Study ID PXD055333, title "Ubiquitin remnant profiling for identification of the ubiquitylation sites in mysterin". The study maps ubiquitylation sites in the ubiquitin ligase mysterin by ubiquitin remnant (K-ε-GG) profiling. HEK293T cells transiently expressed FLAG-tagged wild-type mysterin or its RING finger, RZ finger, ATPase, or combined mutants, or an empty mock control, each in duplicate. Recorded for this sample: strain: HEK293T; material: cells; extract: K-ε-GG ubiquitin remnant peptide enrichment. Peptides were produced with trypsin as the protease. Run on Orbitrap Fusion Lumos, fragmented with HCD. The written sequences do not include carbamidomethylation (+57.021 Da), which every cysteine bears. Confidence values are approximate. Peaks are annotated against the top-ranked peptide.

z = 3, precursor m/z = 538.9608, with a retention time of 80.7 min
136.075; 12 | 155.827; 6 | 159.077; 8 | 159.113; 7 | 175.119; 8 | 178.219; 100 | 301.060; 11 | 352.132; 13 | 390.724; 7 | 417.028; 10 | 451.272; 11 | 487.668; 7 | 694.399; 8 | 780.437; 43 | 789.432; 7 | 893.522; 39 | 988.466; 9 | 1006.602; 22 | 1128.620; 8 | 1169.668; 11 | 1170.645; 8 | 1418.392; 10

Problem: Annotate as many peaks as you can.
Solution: y1 +R at 175.119, y3 +YI at 451.272, y5 +SK[GG] at 780.437, y5^2+ at 390.724, y6 +I at 893.522, y7 +L at 1006.602, y8 +Y at 1169.668, b2 +AS at 159.077, int GMY at 352.132, Y immonium at 136.075

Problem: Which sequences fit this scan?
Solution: ASVGMYLISK[GG]YIR (high, 99%)

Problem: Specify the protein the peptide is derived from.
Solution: Asparagine synthetase [glutamine-hydrolyzing] (ASNS, P08243), residues 341 to 353.

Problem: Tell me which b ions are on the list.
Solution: b2.

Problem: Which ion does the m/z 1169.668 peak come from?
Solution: The m/z 1169.668 peak is y8, meaning the last 8 residues (YLISKYIR), charge 1+.